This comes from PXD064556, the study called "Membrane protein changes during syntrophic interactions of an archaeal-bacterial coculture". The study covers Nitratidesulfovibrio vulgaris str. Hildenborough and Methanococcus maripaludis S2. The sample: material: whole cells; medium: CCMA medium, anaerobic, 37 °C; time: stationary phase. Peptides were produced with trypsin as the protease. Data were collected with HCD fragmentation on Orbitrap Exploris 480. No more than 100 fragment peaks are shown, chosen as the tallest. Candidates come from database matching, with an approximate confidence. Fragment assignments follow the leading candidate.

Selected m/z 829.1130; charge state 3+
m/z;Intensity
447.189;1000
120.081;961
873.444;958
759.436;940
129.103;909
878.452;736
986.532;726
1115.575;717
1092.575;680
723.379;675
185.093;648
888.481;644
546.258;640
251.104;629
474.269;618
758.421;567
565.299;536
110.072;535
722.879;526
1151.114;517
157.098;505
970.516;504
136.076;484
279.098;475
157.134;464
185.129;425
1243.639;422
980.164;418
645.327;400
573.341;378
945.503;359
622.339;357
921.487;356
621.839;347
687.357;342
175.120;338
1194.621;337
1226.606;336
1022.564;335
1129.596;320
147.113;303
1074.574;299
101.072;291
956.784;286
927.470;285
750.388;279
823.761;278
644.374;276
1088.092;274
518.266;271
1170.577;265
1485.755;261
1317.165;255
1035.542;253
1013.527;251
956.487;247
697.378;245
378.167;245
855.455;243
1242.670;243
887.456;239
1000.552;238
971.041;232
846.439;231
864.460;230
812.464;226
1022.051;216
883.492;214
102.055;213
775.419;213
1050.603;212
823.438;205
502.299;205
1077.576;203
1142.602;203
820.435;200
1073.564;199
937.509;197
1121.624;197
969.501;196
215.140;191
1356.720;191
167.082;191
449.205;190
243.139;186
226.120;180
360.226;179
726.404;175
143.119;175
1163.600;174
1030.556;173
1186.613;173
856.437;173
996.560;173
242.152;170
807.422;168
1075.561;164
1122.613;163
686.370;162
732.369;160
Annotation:
101.072 → imm(Q)
102.055 → imm(E)
120.081 → imm(F)
129.103 → y1-H2O
147.113 → y1
157.098 → a2
167.082 → b2-H2O
185.093 → b2
242.152 → LQ internal
360.226 → y3
447.189 → b4
449.205 → SFDV internal
474.269 → y4
518.266 → a5
546.258 → b5
565.299 → b10++
573.341 → y5
621.839 → b11++
622.339 → b11++ 13C
644.374 → y6
645.327 → b6
750.388 → b13++
758.421 → y7
823.438 → precursor-NH3+++
855.455 → b15-H2O++
864.460 → b15++
873.444 → y8
887.456 → b8
969.501 → y9-NH3
970.516 → y17++
986.532 → y9
1000.552 → b9
1077.576 → y19++
1115.575 → y10
1129.596 → b10
1142.602 → y20-NH3++
1151.114 → y20++
1194.621 → y21++
1226.606 → y11-NH3
1242.670 → b11
1243.639 → y11
1356.720 → y12
1485.755 → y13
Leading candidate: PSFDVVNKIELQELDNAVNNVK
Est. probability: 99%
Elemental formula: C109H177N29O37; Precursor mass error: +12.5 ppm; Share of listed intensity explained: 50%; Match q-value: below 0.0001; Source protein: Nucleotide-binding protein DVU_1981 (DVU_1981, Q72AL1); Position in protein: 2-23; Species: Nitratidesulfovibrio vulgaris